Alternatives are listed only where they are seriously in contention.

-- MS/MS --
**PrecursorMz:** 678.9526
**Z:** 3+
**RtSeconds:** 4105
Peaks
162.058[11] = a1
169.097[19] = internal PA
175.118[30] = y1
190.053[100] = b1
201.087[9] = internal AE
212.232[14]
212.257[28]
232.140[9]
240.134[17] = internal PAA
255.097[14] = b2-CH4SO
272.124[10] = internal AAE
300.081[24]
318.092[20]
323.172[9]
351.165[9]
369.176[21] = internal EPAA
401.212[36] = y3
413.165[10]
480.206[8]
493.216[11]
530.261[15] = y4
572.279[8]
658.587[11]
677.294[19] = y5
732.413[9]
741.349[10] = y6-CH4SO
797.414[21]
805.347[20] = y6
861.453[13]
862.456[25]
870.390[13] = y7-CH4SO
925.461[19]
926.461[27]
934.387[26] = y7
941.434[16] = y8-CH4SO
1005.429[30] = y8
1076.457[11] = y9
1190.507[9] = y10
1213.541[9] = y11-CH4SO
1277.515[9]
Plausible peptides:
  [Acetyl]-M[Oxidation]EPAAEASNAAEQM[Oxidation]EPER [near certain, 99%]
Modifications: acetylation on the N-terminus, oxidation on M1 and oxidation on M14 | Matched intensity: 61% | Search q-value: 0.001 | From protein: Uncharacterized protein (CHLRE_10g463700v5, A0A2K3DC35) | Protein positions: 1-18 | Organism: Chlamydomonas reinhardtii | Neutral mass: 2033.836 Da | Stretches of unproven order: E2-S8, P16-E17

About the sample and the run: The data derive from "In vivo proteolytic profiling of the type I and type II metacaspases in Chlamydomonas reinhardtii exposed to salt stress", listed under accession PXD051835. The specimen is from Chlamydomonas reinhardtii. Sample details: material: cells; extract: N-terminal peptides enriched by strong cation exchange; mix: wild type (light label) and metacaspase mutant (heavy label). Proteolysis was carried out with trypsin. Acquisition details: instrument Q Exactive HF, fragmentation HCD.